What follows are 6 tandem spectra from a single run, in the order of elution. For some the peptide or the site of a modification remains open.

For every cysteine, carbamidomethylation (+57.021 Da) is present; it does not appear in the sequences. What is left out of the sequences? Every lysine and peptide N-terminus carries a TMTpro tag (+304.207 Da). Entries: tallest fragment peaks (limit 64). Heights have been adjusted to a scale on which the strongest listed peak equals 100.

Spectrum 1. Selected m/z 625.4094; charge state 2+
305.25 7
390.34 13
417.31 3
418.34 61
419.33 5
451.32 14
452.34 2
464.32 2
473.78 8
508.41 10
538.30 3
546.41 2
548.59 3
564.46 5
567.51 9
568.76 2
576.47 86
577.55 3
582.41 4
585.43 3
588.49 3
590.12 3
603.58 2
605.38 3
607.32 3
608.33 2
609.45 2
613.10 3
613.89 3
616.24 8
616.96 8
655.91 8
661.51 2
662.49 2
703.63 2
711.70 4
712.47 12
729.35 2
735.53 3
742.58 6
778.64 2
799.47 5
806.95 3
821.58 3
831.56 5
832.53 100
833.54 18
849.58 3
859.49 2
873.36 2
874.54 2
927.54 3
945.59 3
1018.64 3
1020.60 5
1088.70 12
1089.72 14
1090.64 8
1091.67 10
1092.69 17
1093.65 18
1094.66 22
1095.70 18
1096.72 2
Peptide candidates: no peptide assigned

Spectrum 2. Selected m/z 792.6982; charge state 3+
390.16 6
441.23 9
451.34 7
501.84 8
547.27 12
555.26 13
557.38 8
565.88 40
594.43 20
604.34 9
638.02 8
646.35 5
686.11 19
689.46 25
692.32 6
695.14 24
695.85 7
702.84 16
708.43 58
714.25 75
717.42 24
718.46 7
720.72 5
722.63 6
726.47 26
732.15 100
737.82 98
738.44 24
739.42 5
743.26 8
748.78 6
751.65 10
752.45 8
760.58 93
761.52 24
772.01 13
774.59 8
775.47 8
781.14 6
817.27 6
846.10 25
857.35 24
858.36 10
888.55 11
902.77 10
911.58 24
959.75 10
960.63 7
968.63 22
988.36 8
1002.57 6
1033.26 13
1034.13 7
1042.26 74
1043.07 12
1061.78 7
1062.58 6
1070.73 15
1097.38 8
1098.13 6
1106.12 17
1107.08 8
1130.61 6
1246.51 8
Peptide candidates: no confident match

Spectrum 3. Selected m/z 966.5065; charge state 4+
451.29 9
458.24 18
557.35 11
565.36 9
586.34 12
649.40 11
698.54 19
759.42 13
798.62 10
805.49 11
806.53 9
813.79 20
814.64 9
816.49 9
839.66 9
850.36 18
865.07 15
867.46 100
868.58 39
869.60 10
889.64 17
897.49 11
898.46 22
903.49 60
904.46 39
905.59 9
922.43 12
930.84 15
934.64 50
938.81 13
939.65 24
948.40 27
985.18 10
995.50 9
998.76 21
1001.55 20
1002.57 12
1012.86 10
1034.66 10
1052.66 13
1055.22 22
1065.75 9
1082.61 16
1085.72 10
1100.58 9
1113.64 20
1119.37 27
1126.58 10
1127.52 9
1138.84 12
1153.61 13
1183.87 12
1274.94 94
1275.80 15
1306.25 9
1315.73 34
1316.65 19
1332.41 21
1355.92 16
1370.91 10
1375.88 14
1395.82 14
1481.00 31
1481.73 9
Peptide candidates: {"DGDGVPGGGPLSPARTQEIQENLLSLEETM[Oxidation]K": 0.45, "other": 0.55}
Annotation:
451.29  y_1
1375.88  y_21^2
1481.00  y_24^2
649.40  b_4
1481.73  b_14
998.76  b_18^2
1055.22  b_19^2
1119.37  b_20^2
1183.87  b_21^2
1052.66  y_6-18
1113.64  b_10 or y_16^2

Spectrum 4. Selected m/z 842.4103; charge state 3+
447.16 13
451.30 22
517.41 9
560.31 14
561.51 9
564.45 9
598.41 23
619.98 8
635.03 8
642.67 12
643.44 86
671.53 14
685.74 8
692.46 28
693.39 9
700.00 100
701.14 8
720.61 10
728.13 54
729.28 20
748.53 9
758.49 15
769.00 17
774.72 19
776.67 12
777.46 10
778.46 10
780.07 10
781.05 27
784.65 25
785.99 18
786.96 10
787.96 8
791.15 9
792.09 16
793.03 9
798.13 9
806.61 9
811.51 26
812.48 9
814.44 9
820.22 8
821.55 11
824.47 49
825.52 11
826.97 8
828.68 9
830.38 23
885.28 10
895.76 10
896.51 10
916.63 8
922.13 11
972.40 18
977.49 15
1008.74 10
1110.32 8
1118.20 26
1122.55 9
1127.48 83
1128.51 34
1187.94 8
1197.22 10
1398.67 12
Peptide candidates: no peptide assigned

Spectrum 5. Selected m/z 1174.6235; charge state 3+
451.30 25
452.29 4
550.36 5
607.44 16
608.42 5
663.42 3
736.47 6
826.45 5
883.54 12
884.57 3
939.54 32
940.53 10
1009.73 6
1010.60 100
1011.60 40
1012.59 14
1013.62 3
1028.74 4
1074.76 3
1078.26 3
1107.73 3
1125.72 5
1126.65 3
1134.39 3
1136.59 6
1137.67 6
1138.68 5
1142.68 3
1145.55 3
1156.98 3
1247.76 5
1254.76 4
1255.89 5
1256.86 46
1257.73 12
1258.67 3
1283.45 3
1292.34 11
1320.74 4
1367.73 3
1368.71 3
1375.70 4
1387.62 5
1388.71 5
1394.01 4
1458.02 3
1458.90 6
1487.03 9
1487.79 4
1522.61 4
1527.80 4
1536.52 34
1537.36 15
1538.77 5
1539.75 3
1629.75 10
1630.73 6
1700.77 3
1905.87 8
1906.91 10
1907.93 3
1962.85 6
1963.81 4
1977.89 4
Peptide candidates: {"GTVTYIAPPGNYDTSDVVLELEFEGVK": 0.99}
Modifications: only the fixed ones
Theoretical neutral mass: 3520.8474 Da
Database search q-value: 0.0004
Protein's organism: Homo sapiens
Residues whose order the peaks leave open: G1-T4, P8-N11, D13-V17, E20-L21
Annotation:
451.30  y_1
550.36  y_2
607.44  y_3
736.47  y_4
883.54  y_5
1012.59  y_6
1254.76  y_8
1367.73  y_9
1256.86  y_20^2
1292.34  y_21^2
663.42  b_4
826.45  b_5
939.54  b_6
1010.60  b_7
1375.70  b_11
1538.77  b_12
1028.74  b_17^2
1078.26  b_18^2
1255.89  b_21^2
1487.03  b_25^2
1536.52  b_26^2
452.29  y_1 isotope
608.42  y_3 isotope
940.53  b_6 isotope
1011.60  b_7 isotope
1013.62  y_6 isotope
1368.71  y_9 isotope
1539.75  b_12 isotope

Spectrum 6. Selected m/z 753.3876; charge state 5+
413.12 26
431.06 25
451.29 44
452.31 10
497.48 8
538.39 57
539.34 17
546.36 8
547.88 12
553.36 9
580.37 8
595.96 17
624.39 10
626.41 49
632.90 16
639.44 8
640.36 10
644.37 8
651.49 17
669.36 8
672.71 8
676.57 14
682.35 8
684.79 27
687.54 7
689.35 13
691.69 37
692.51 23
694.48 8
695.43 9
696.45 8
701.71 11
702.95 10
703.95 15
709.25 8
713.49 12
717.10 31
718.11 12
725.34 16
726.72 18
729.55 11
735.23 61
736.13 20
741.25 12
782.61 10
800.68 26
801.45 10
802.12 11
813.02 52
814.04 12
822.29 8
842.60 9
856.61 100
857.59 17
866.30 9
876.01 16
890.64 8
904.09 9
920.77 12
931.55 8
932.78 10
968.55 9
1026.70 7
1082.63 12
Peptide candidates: {"TTDEELEEMLESGNPAIFTSGIIDSQISK": 0.90}
Modifications: only the fixed ones
Theoretical neutral mass: 3761.9054 Da
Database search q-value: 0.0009
Protein's organism: Homo sapiens
Residues whose order the peaks leave open: T1-L6, M9-E11, G13-I17, F18-T19, S20-Q26
Annotation:
451.29  y_1
538.39  y_2
651.49  y_3
676.57  y_10^2
800.68  y_12^2
1026.70  y_17^2
497.48  b_6^2
626.41  b_8^2
813.02  b_11^2
856.61  b_12^2
1082.63  b_17^2
452.31  y_1 isotope
539.34  y_2 isotope

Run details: The sample material stems from Homo sapiens. Sample details: material: retina (macular punch inferior to fovea); mixed in multiplex: post-mortem interval 12 h and 18 h, 7 donors; fraction: high pH fraction 26% acetonitrile. The digesting enzyme was trypsin. Instrument used: Orbitrap Eclipse. Fragmentation used: CID. The fragment scans are low resolution (about ±0.5 m/z).